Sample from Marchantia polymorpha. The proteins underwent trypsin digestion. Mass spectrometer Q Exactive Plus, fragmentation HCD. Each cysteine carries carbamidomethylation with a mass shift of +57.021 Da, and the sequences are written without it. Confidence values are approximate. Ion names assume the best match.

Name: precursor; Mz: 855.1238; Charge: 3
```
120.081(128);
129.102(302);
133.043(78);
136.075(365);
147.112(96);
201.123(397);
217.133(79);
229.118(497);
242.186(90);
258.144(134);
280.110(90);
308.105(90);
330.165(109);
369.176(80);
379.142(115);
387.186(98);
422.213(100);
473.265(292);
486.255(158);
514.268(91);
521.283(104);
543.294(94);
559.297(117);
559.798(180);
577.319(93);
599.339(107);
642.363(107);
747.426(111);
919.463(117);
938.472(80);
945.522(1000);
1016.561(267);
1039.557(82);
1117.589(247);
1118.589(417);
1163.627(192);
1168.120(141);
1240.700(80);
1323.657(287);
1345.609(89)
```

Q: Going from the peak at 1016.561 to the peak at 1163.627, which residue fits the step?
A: The residue mass of phenylalanine (F) is 147.068, which matches the gap of 147.066.

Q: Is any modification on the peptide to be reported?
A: Yes. To be listed: oxidation on M10.

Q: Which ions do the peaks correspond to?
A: 120.081 imm(F), 129.102 y1-H2O, 133.043 imm(C(cam)), 147.112 y1, 201.123 a2, 229.118 b2, 242.186 internal-IK, 258.144 internal-TGV, 280.110 internal-CF-CO, 308.105 internal-CF, 330.165 b3, 369.176 b4-H2O, 379.142 internal-CFA, 387.186 b4, 473.265 y9²⁺, 486.255 b5, 514.268 internal-PGM(+15.99)LV, 577.319 y5, 599.339 b6, 747.426 y7, 945.522 y9, 1016.561 y10, 1039.557 y19²⁺, 1117.589 y21²⁺, 1163.627 y11, 1168.120 y22²⁺, 1240.700 b12, 1323.657 y12

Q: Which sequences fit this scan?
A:
  VETGVIKPGM(+15.99)LVCFAPTGLTTEVK, 0.98

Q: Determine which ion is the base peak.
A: The ion y9 gives the peak at m/z 945.522; it corresponds to the last 9 residues (PTGLTTEVK), charge 1+.